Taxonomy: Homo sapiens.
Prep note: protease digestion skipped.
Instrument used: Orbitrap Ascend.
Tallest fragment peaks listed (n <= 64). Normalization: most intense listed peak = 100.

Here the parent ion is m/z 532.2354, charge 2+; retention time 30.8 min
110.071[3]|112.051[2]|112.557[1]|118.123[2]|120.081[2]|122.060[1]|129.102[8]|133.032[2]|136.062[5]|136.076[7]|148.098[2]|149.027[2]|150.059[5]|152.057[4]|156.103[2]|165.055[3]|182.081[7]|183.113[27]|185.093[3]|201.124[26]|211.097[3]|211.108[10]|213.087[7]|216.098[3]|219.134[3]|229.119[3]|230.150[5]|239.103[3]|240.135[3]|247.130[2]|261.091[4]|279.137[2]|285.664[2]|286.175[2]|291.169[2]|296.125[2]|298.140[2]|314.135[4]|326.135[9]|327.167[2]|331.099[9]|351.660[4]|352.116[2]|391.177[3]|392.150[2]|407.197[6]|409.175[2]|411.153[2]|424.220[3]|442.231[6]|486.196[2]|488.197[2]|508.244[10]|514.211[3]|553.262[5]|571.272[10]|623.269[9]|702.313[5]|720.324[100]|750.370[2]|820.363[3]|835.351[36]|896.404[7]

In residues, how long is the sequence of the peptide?
The peptide is 9 residues long.

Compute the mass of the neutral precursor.
M = (m/z − 1.00728) × 2 = 1062.456 Da.

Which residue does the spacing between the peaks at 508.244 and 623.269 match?
The observed gap, 115.025, agrees with the residue mass of aspartate (D), 115.027.

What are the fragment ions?
150.06 = y1 +M, 407.20 = y3 +KE, 508.24 = y4 +T, 623.27 = y5 +D, 720.32 = y6 +P, 835.35 = y7 +D, 229.12 = b2 +EV, 261.09 = y2-H2O, 702.31 = y6-H2O, 351.66 = y6-H2O++, 409.18 = y7-H2O++, 211.11 = b2-H2O, 326.14 = b3-H2O, 896.40 = b8-H2O, 201.12 = a2, 185.09 = int. DP-CO, 213.09 = int. DP, 230.15 = int. TK, 296.13 = int. PDT-H2O, 314.14 = int. PDT, 442.23 = int. PDTK, 571.27 = int. PDTKE

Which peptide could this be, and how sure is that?
EVDPDTKEM
Match confidence: 99%